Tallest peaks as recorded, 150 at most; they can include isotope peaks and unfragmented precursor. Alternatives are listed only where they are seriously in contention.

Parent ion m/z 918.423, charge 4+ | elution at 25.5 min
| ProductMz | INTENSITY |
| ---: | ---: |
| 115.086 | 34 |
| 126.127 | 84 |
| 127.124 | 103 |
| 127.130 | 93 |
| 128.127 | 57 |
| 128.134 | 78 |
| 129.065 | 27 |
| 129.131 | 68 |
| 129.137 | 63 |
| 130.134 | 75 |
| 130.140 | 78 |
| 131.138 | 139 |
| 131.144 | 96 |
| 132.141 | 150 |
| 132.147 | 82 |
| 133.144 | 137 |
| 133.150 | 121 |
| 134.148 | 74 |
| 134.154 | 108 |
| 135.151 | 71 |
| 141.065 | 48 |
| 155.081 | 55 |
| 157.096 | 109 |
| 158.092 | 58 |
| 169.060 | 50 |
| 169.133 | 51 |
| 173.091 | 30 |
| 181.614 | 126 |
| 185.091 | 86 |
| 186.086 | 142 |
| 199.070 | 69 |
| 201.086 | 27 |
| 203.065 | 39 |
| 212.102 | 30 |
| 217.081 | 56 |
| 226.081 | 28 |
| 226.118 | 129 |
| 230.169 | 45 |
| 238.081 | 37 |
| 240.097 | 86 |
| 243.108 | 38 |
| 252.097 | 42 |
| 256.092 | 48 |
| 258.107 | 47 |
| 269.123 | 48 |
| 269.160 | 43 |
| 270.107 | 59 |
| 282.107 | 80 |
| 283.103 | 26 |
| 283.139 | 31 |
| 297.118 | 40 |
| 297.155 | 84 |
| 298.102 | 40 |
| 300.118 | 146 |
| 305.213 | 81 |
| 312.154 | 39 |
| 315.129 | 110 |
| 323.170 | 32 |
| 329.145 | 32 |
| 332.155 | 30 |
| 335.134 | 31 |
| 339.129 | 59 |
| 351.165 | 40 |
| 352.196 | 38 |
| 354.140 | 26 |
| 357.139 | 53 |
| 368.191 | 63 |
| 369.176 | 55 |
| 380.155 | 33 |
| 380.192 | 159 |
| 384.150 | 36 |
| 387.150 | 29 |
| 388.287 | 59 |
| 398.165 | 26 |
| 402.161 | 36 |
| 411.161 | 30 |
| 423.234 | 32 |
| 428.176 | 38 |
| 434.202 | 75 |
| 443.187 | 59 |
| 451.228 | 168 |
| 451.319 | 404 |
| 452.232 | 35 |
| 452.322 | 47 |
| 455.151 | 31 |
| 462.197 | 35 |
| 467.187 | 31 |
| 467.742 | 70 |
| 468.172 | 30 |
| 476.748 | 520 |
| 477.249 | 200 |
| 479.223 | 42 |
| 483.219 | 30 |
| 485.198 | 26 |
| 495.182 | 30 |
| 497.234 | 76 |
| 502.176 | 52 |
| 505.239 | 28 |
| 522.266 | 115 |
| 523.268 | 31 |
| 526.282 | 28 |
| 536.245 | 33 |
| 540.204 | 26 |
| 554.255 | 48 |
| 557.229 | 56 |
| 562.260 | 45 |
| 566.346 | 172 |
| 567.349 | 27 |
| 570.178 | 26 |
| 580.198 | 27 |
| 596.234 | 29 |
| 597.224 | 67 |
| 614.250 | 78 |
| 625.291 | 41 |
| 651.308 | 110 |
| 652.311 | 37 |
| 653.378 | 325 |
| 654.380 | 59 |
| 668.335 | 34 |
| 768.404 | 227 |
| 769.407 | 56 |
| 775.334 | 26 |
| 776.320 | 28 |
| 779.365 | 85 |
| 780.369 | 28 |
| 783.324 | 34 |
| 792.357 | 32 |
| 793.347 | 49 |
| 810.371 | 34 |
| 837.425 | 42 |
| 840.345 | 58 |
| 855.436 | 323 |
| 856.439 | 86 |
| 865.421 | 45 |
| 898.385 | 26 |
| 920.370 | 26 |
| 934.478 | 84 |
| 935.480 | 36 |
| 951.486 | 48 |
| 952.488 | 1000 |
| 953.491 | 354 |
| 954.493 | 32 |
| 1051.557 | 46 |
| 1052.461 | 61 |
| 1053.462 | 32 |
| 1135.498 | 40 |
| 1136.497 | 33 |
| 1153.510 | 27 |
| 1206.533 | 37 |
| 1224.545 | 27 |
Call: NAEQNGPVDGQGDNPGPQAAEQGTDTAVPSDSDK(+304.21), probable, 90%
Modified residues: a TMTpro tag on K34
Theoretical neutral mass: 3669.6587 Da
Intensity explained: 78%
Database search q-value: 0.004
Protein's organism: Homo sapiens
Observed mass: 3669.663 Da
Residues whose order the peaks leave open: N1-A2, P7-V8, D9-A27
Explained peaks: 126.13 tag reporter; 127.12 tag reporter; 127.13 tag reporter; 128.13 tag reporter; 128.13 tag reporter; 129.13 tag reporter; 129.14 tag reporter; 130.13 tag reporter; 130.14 tag reporter; 131.14 tag reporter; 131.14 tag reporter; 132.14 tag reporter; 132.15 tag reporter; 133.14 tag reporter; 133.15 tag reporter; 134.15 tag reporter; 134.15 tag reporter; 135.15 tag reporter; 155.08 int(GP); 157.10 int(PS-CO); 158.09 a2; 169.06 b2-NH3; 173.09 int(TA); 185.09 int(PS); 186.09 b2; 199.07 int(TD-H2O); 201.09 int(AE); 203.07 int(SD); 212.10 int(NP); 217.08 int(TD); 226.12 int(PQ); 240.10 int(EQ-H2O); 243.11 int(QN); 258.11 int(EQ); 269.12 int(NGP); 282.11 int(PSD-H2O); 283.14 int(GPQ); 297.12 b3-H2O; 297.16 int(PQA); 298.10 b3-NH3; 300.12 int(PSD); 305.21 tag ion; 312.15 int(PVD); 315.13 b3; 329.15 int(AEQ); 368.19 int(NGPV); 369.18 int(GPVD); 380.19 int(PGPQ); 384.15 int(GDNP); 387.15 int(PSDS); 402.16 int(QGTD); 443.19 b4; 451.23 int(PGPQA); 451.32 y1; 452.23 int(PGPQA) isotope; 452.32 y1 isotope; 467.74 y6-H2O^2+; 476.75 y6^2+; 477.25 y6^2+ isotope; 497.23 int(PVDGQ); 502.18 int(PSDSD); 522.27 int(PGPQAA); 523.27 int(PGPQAA) isotope; 526.28 y7^2+; 540.20 b5-NH3; 554.26 int(PVDGQG); 557.23 b5; 566.35 y2; 567.35 y2 isotope; 596.23 b6-H2O; 597.22 b6-NH3; 614.25 b6; 625.29 int(PQAAEQ); 653.38 y3; 654.38 y3 isotope; 768.40 y4; 769.41 y4 isotope; 792.36 b8-H2O; 793.35 b8-NH3; 810.37 b8; 837.43 y5-H2O; 855.44 y5; 856.44 y5 isotope; 934.48 y6-H2O; 935.48 y6-H2O isotope; 952.49 y6; 953.49 y6 isotope; 954.49 y6 2nd isotope; 1051.56 y7

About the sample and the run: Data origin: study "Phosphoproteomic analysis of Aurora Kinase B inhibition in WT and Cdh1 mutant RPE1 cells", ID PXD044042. The sample was prepared from Homo sapiens. Sample details: strain: RPE1; material: cells; tmt mix: wild type and Cdh1 mutant, barasertib and untreated. The proteins were cleaved with trypsin. Measured on Orbitrap Eclipse (HCD).